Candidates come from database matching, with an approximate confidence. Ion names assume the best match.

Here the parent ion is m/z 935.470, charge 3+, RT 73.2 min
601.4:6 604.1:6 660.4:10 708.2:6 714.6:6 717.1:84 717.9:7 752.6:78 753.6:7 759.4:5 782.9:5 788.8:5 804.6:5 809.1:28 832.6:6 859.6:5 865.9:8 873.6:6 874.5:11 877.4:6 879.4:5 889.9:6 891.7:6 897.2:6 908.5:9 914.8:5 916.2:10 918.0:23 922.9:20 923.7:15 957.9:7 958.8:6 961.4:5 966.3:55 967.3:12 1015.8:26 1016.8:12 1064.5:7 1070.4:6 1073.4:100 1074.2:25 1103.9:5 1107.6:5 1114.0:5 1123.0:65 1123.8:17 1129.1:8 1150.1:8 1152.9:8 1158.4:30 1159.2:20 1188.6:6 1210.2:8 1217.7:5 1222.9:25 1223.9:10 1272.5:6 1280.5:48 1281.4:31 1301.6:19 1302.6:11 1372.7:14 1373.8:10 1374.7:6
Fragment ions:
601.4 → y(5)
714.6 → y(6)
717.1 → y(12)^2+
752.6 → y(13)^2+
809.1 → y(14)^2+
922.9 → y(16)^2+
966.3 → y(17)^2+
1015.8 → y(18)^2+
1073.4 → y(19)^2+
1123.0 → y(20)^2+
1158.4 → y(21)^2+
1222.9 → y(22)^2+
1280.5 → y(23)^2+
660.4 → b(6)
874.5 → b(8)
961.4 → b(9)
1301.6 → b(12)
1372.7 → b(13)
1210.2 → b(22)^2+
916.2 → b(17)-H2O^2+
1302.6 → b(12) isotope
1373.8 → b(13) isotope
Sequence: NMDEAVDVSNLIAPEHLEILTNNPR
Certainty: 99%
Modifications: none | Molecular formula: C119H194N34O42S | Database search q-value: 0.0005

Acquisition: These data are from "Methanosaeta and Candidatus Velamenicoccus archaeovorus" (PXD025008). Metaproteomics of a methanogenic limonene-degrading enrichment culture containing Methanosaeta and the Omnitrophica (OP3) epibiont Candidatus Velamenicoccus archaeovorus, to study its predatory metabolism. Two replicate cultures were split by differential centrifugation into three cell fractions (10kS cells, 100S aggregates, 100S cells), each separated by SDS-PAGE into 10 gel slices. Experimental condition: run type: fraction series; organism: Methanosaeta and Candidatus Velamenicoccus archaeovorus (enrichment culture); material: cells; medium: methanogenic medium with limonene as carbon source; fraction: gel slice 01. The proteins underwent trypsin digestion. Spectra from LTQ Orbitrap Velos, fragmentation method CID. MS2 resolution: low (0.5 m/z tolerance).